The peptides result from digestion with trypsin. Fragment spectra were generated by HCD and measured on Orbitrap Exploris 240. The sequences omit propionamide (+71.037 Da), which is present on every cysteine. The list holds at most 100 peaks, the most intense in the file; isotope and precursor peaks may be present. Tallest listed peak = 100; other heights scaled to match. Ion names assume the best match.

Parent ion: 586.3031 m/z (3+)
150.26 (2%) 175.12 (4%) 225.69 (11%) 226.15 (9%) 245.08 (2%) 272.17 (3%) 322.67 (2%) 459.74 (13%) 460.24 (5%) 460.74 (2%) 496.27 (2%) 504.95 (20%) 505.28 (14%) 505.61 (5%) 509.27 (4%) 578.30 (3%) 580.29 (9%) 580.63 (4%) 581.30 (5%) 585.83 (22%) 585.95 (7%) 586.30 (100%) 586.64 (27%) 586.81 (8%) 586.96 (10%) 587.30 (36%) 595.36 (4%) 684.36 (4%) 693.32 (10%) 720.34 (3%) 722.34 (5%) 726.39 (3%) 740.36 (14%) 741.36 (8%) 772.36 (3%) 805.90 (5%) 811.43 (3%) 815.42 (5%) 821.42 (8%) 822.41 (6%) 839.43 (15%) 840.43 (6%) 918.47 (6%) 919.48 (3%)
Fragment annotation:
578.30	y4
693.32	y5 +D
821.42	y6 +K
918.47	y7 +P
459.74	y7(2+)
509.27	y8(2+) +V
504.95	y12(3+)
245.08	b2 +ED
740.36	b6
839.43	b7 +V
805.90	b13(2+)
722.34	b6-H2O
822.41	b7-NH3
581.30	b10-H2O(2+)
811.43	a7
580.29	parent-H2O(3+)
586.30	parent(3+)
226.15	internal PK
772.36	internal PKDECK
460.24	y7(2+)+i
505.28	y12(3+)+i
505.61	y12(3+)+2i
580.63	parent-H2O(3+)+i
586.64	parent(3+)+i
741.36	b6+i
Sequence: EDIRPEVPKDECKK (confidence 99%)
Modifications: only the fixed ones
Elemental formula: C74H125N21O26S
Mass error: +2.8 ppm
Intensity explained: 69%
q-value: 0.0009